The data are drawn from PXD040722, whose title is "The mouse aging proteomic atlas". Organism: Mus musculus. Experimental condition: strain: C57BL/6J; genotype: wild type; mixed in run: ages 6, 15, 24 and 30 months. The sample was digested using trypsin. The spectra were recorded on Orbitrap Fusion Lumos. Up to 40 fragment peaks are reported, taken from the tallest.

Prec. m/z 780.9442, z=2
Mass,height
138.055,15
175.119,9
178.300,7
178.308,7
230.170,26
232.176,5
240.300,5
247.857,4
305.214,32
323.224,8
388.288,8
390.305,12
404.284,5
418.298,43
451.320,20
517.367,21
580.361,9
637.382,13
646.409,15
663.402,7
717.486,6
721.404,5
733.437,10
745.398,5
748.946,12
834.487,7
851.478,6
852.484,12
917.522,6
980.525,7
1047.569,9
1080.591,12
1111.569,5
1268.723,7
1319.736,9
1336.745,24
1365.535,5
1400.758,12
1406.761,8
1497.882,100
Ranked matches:
1. [+304.2071]-LVESTM[+15.9949]EK[+304.2071], near certain, 99%
Modified residues: a TMTpro tag on the N-terminus, oxidation on M6 and a TMTpro tag on K8
Formula: C55[13C]14H119N11[15N]4O22S
Precursor mass error: +0.8 ppm
Explained intensity: 39%
Bond coverage: 7 of 7
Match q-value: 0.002
Protein match: Gasdermin-A (Gsdma, Q9EST1)
Residues: 366-373
Taxon: Mus musculus
Observed mass: 1559.874 Da
Peak annotations: 418.298 -> b1, 305.214 -> cleaved tag, 517.367 -> b2, 451.320 -> y1, 646.409 -> b3, 748.946 -> p-CH4SO++, 390.305 -> a1, 733.437 -> b4, 580.361 -> y2, 980.525 -> y6-CH4SO, 663.402 -> y3-CH4SO, 834.487 -> b5, 917.522 -> b6-CH4SO, 851.478 -> y5-CH4SO